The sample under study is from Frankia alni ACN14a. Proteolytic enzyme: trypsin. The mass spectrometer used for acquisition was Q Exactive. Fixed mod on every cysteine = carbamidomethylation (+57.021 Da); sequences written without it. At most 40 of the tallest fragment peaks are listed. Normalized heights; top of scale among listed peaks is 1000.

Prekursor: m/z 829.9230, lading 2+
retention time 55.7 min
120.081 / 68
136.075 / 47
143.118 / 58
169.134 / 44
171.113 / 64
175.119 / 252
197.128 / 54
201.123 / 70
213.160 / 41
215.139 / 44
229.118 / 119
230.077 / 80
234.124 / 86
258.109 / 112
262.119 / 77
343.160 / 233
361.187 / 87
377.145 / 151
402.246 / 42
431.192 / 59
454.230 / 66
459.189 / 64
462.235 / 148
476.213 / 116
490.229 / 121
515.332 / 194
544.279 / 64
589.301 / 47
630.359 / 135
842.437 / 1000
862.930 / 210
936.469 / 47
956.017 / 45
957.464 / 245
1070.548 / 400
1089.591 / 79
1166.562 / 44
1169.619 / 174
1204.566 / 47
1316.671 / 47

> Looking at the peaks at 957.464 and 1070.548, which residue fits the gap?
Gap 113.084: leucine or isoleucine (L/I), residue mass 113.084.

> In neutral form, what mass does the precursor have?
Take the m/z, subtract 1.00728, multiply what remains by 2, and you get 1657.831 Da.

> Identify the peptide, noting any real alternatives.
IDNFVLDPDDIGAVR (0.99)

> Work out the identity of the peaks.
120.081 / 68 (immonium F)
136.075 / 47 (?)
143.118 / 58 (internal-IG-CO)
169.134 / 44 (?)
171.113 / 64 (internal-IG)
175.119 / 252 (y1)
197.128 / 54 (?)
201.123 / 70 (a2)
213.160 / 41 (internal-VL)
215.139 / 44 (?)
229.118 / 119 (b2)
230.077 / 80 (internal-DN)
234.124 / 86 (internal-NF-CO)
258.109 / 112 (?)
262.119 / 77 (internal-NF)
343.160 / 233 (b3)
361.187 / 87 (internal-NFV)
377.145 / 151 (internal-DNF)
402.246 / 42 (y4)
431.192 / 59 (?)
454.230 / 66 (?)
459.189 / 64 (?)
462.235 / 148 (a4)
476.213 / 116 (internal-DNFV)
490.229 / 121 (b4)
515.332 / 194 (y5)
544.279 / 64 (?)
589.301 / 47 (b5)
630.359 / 135 (y6)
842.437 / 1000 (y8)
862.930 / 210 (?)
936.469 / 47 (?)
956.017 / 45 (?)
957.464 / 245 (y9)
1070.548 / 400 (y10)
1089.591 / 79 (?)
1166.562 / 44 (?)
1169.619 / 174 (y11)
1204.566 / 47 (?)
1316.671 / 47 (?)

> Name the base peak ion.
For m/z 842.437, the assignment is y8: the last 8 residues (PDDIGAVR), charge 1+.